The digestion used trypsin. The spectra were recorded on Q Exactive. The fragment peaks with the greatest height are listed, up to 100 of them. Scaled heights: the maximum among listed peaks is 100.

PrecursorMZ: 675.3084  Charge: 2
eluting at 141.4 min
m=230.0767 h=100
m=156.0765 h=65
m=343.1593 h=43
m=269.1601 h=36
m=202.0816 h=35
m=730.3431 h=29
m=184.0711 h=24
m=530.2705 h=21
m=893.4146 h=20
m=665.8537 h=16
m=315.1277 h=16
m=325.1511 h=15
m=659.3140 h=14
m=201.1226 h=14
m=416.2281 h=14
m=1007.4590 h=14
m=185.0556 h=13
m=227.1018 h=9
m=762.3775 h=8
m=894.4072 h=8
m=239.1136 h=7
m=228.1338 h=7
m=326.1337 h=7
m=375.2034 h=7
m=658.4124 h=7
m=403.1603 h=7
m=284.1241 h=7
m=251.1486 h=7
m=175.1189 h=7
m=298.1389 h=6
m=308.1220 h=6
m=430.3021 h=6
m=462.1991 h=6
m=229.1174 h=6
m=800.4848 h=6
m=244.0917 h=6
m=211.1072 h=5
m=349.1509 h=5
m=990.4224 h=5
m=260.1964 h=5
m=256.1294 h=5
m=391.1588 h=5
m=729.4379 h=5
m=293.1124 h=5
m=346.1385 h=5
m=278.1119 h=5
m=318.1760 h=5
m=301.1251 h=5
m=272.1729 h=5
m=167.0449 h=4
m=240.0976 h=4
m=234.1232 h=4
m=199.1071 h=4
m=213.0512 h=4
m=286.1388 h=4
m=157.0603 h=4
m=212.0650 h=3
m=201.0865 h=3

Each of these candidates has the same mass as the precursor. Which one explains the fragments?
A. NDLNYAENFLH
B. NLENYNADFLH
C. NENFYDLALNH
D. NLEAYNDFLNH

A.

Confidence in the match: near certain
Assignments: 156.0765 -> y1, 269.1601 -> y2, 416.2281 -> y3, 530.2705 -> y4, 659.3140 -> y5, 730.3431 -> y6, 893.4146 -> y7, 1007.4590 -> y8, 230.0767 -> b2, 343.1593 -> b3, 251.1486 -> y2-H2O, 990.4224 -> y8-NH3, 212.0650 -> b2-H2O, 213.0512 -> b2-NH3, 325.1511 -> b3-H2O, 326.1337 -> b3-NH3, 202.0816 -> a2, 201.0865 -> internal AE, 201.1226 -> internal DL-CO, 228.1338 -> internal LN, 229.1174 -> internal DL, 244.0917 -> internal EN, 278.1119 -> internal NY, 315.1277 -> internal AEN, 349.1509 -> internal NYA, 375.2034 -> internal NFL, 391.1588 -> internal ENF, 462.1991 -> internal AENF